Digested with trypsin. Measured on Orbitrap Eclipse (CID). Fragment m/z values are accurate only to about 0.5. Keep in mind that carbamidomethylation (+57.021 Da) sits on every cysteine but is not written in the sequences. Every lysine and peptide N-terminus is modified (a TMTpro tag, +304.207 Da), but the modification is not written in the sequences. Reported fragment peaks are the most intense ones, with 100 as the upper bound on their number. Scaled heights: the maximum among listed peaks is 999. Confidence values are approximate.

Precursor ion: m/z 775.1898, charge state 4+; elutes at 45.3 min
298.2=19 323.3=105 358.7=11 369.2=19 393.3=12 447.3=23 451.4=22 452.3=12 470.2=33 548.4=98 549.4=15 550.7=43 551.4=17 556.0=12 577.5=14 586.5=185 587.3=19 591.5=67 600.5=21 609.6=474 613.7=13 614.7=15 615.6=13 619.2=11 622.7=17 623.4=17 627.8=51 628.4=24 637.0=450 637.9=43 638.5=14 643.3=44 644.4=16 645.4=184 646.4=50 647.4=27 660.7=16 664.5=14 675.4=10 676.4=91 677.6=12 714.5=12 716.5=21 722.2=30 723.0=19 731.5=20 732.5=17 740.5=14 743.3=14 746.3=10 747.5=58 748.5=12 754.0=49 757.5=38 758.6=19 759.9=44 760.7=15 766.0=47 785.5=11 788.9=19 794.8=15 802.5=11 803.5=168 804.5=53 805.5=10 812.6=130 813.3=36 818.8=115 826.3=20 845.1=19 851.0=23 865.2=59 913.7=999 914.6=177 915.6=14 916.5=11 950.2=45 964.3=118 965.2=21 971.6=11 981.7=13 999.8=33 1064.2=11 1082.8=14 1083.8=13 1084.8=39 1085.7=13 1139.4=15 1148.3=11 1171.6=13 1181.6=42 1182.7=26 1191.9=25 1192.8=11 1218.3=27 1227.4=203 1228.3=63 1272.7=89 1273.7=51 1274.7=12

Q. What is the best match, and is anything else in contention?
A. AAPSTAPAEATPPKPGEAEAPPK
Estimated probability: 99%

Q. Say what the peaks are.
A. [(913.7, "y(12)^2+"), (609.6, "y(12)^3+"), (637.0, "b(11)^2+"), (1227.4, "b(20)^2+"), (586.5, "b(10)^2+"), (645.4, "y(3)"), (803.5, "b(6)"), (964.3, "y(13)^2+"), (323.3, "y(3)^2+"), (548.4, "y(2)"), (676.4, "b(12)-H2O^2+"), (1272.7, "b(11)"), (865.2, "y(11)^2+"), (804.5, "b(6) iso1"), (1273.7, "b(11) iso1"), (646.4, "y(3) iso1"), (950.2, "b(14)^2+"), (1181.6, "y(9)-H2O"), (999.8, "y(14)^2+"), (1182.7, "y(9)-H2O iso1"), (1191.9, "b(19)^2+"), (447.3, "b(2)"), (451.4, "y(1)"), (716.5, "y(4)"), (600.5, "y(9)^2+"), (549.4, "y(2) iso1")]

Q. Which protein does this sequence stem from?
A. BAG family molecular chaperone regulator 3 (BAG3, O95817), residues 396 to 418.

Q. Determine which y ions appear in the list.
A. y1, y2, y3, y4, y9, y11, y12, y13 and y14.

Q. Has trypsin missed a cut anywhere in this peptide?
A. Zero.

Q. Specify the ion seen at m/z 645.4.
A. m/z 645.4 = y(3); the last 3 residues (PPK), charge 1+.